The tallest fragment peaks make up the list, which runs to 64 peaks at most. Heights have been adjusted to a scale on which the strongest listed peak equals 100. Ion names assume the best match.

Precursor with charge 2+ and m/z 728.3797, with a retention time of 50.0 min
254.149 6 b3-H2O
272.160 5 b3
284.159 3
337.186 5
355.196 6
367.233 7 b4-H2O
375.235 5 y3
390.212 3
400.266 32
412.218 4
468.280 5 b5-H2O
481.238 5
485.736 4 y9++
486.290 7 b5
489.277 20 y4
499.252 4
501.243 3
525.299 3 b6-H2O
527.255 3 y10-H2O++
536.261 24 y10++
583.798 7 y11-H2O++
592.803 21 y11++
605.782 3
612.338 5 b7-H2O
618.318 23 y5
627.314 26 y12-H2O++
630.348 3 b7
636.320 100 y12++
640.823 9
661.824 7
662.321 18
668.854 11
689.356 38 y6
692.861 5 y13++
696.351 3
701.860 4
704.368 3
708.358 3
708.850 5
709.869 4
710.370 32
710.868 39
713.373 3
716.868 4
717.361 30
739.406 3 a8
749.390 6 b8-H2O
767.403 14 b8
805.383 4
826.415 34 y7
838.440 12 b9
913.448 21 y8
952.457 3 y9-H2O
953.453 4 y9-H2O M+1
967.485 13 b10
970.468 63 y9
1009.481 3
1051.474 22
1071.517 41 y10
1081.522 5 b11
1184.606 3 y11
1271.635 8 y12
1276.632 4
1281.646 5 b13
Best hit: AISLTGSHAENSLR (very strong)
Modified residues: none
Calculated mass: 1454.7478 Da
Intensity explained: 67%
Bond coverage: 12 of 13
Neutral mass: 1454.745 Da
Residues the ladder does not order: S12-L13

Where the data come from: The sample: organism: acid mine drainage microbial community; material: biofilm; time: time point 0; setting: laboratory bioreactor, 40 °C, aerobic. The digesting enzyme was trypsin. Acquisition details: instrument LTQ Orbitrap Velos, fragmentation CID.